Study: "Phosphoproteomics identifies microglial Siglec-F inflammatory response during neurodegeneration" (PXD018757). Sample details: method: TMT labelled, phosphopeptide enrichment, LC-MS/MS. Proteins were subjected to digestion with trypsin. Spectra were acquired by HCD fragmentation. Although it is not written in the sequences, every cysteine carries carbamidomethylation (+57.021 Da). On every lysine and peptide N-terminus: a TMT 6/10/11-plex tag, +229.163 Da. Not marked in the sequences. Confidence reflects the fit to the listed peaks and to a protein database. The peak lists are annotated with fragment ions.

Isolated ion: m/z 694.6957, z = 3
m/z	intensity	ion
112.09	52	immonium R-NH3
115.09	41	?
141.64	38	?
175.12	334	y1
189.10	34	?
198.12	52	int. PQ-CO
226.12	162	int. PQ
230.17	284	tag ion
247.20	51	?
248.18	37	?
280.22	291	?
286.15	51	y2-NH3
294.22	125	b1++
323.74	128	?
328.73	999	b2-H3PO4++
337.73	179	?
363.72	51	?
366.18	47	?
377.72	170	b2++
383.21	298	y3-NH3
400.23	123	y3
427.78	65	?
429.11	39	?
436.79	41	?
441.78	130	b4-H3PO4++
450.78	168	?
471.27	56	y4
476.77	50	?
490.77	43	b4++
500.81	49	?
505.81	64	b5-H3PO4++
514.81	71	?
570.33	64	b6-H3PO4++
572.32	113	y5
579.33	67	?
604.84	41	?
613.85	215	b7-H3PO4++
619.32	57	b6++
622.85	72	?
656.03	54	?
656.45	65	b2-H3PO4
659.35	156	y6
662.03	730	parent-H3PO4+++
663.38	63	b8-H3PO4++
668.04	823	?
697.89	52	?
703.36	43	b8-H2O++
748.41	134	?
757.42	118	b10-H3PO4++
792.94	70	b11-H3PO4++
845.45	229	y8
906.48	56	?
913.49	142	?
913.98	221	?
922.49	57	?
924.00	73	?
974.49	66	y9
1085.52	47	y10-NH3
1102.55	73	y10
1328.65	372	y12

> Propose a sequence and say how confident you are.
KS[+79.9663]PEQESVSTAPQR
Confidence: confident, 99%